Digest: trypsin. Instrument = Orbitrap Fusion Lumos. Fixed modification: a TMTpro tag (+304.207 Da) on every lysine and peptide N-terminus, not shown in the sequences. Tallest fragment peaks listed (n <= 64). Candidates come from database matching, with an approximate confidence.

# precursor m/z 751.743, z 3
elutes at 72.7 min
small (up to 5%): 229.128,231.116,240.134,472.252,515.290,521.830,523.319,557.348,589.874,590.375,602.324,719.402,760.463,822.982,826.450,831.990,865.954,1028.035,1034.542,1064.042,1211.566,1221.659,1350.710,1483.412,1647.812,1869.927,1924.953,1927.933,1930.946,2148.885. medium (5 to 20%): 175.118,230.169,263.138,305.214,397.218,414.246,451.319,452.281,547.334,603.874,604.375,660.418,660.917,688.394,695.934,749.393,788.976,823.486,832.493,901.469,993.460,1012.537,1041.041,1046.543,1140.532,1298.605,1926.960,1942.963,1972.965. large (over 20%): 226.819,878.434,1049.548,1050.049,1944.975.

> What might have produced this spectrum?
FAKSAFDEFSTPAAR
Est. probability: 99%

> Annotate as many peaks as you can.
y1 +R = 175.118, y4 +PAA = 414.246, y5 +T = 515.290, y6 +S = 602.324, y7 +F = 749.393, y8 +E = 878.434, y9 +D = 993.460, y10 +F = 1140.532, y11 +A = 1211.566, y12 +S = 1298.605, y13²⁺ +K = 865.954, y14²⁺ +A = 901.469, b1 +F = 452.281, b2 +A = 523.319, b4²⁺ +KS = 521.830, b5²⁺ +A = 557.348, b7²⁺ +FD = 688.394, b9²⁺ +EF = 826.450, y2-NH3 = 229.128, y4-NH3 = 397.218, PAA internal = 240.134, tag ion = 305.214

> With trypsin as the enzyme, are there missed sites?
Count: 1. Location: after K3.